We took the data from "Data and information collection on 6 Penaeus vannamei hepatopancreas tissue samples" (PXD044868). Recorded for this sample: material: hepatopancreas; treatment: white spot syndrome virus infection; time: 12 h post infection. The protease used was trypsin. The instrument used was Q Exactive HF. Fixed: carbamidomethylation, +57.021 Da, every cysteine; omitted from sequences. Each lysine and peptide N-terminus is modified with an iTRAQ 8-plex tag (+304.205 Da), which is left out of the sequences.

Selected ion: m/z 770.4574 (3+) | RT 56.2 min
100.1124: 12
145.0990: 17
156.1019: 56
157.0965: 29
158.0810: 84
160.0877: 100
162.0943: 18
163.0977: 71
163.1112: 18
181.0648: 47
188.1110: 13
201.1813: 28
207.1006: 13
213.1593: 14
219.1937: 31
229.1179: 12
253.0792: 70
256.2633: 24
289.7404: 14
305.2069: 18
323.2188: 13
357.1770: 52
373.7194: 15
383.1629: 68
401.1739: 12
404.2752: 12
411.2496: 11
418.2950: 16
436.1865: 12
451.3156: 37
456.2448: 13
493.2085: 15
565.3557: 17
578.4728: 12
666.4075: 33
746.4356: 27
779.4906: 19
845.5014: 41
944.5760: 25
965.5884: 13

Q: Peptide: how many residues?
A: Peptide length = 16 residues.

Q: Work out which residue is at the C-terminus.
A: Lysine (K)

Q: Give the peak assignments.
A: 451.3156 (y1+); 565.3557 (y2+); 666.4075 (y3+); 779.4906 (y4+); 965.5884 (y6+); 418.2950 (b1+); 746.4356 (b4+); 845.5014 (b5+); 944.5760 (b6+)

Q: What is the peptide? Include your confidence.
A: IEQAVVEGTISVLTNK
Estimated confidence: 0.99
Close rivals: n/a

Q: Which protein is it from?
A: Hemolymph clottable protein (C7M84_016267, A0A423SNP0), residues 239 to 254; it is shared, with other genes numbering 2.

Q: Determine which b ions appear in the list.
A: b1, b4, b5 and b6.

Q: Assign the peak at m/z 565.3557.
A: The peak at m/z 565.3557 belongs to y2+, i.e. the last 2 residues (NK), charge 1+.